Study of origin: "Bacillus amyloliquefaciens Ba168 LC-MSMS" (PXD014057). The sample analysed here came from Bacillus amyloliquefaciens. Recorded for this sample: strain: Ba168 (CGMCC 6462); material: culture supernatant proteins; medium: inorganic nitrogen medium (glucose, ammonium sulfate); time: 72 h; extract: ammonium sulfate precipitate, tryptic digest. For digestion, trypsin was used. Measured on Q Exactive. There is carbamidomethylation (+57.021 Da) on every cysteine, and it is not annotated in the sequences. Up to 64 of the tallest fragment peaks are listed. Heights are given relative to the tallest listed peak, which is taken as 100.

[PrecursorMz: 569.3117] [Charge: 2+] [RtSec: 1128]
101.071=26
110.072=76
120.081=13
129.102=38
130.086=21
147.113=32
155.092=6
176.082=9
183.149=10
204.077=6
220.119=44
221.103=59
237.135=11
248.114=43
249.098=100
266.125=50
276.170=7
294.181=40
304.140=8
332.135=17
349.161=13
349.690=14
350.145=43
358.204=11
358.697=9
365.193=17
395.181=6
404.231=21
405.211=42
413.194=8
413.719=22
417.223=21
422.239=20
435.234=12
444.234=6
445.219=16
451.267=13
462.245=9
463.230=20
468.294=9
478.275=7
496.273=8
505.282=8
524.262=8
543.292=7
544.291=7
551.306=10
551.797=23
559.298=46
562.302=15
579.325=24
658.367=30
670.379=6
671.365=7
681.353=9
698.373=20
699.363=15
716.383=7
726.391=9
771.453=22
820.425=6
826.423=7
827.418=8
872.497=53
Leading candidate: QHTIVHQFK
Certainty: very high, 99%
Runners-up: none
Modified residues: none
Explained intensity: 74%
Cleavages seen: 8 of 8
Observed mass: 1136.609 Da
Matched peaks: 101.071 [a1], 110.072 [imm H], 120.081 [imm F], 129.102 [y1-H2O], 130.086 [y1-NH3], 147.113 [y1], 237.135 [VH internal], 248.114 [b2-H2O], 249.098 [b2-NH3], 266.125 [b2], 276.170 [y2-H2O], 294.181 [y2], 349.161 [b3-H2O], 349.690 [b6-H2O++], 350.145 [b3-NH3], 358.697 [b6++], 365.193 [VHQ internal], 404.231 [y3-H2O], 405.211 [y3-NH3], 413.194 [HQF internal], 413.719 [b7-H2O++], 422.239 [y3], 451.267 [HTIV internal], 462.245 [b4-H2O], 463.230 [b4-NH3], 478.275 [IVHQ internal], 496.273 [y8-H2O++], 505.282 [y8++], 559.298 [y4], 562.302 [b5-NH3], 579.325 [b5], 658.367 [y5], 698.373 [b6-H2O], 699.363 [b6-NH3], 716.383 [b6], 771.453 [y6], 827.418 [b7-NH3], 872.497 [y7]